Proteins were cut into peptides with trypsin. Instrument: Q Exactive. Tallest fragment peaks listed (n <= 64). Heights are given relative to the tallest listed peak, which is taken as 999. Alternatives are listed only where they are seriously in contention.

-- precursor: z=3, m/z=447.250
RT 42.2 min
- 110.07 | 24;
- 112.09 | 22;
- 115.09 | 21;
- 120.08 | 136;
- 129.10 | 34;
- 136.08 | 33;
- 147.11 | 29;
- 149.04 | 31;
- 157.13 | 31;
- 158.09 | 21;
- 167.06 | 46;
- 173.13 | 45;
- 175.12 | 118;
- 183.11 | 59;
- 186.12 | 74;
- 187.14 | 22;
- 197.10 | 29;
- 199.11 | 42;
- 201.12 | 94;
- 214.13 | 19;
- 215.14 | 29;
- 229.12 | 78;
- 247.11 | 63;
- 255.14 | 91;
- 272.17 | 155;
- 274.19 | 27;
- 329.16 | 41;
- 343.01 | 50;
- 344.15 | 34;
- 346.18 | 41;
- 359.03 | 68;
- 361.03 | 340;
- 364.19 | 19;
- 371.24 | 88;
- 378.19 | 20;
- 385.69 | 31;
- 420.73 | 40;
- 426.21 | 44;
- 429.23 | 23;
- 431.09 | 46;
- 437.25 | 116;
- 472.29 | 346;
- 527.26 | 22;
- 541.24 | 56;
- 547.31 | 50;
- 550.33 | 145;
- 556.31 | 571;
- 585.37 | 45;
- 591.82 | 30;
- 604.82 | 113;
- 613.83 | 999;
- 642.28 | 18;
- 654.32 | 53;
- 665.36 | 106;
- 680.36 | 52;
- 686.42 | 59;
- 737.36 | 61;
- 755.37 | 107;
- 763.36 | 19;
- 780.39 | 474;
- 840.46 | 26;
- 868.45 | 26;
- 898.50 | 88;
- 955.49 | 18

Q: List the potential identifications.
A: LDGRPDTLTVPR (prob. 0.99)

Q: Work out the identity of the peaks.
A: imm R-NH3 = 112.09, y(1)-NH3 = 158.09, y(1) = 175.12, y(3)(2+) = 186.12, internal TL-CO = 187.14, a(2) = 201.12, internal GR = 214.13, internal TL = 215.14, b(2) = 229.12, y(2)-NH3 = 255.14, y(2) = 272.17, internal DGR = 329.16, y(3) = 371.24, b(7)(2+) = 378.19, internal DGRP = 426.21, y(4) = 472.29, y(10)-H2O(2+) = 547.31, y(10)(2+) = 556.31, y(5) = 585.37, y(11)-H2O(2+) = 604.82, y(11)(2+) = 613.83, b(6) = 654.32, y(6) = 686.42, b(7)-H2O = 737.36, b(7) = 755.37, a(8) = 840.46, b(8) = 868.45, y(8) = 898.50

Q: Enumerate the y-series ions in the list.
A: y1, y2, y3, y4, y5, y6, y8, y10 and y11.

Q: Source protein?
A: Beta-ketoacyl-[acyl-carrier-protein] synthase family protein (F7D13_12405, A0ABX6EK41, Methylocystis rosea), residues 129 to 140 (shared; other genes: 1).

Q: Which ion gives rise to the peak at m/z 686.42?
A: What appears at m/z 686.42 is y(6), namely the last 6 residues (TLTVPR), charge 1+.

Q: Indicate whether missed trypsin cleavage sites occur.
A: The peptide contains none.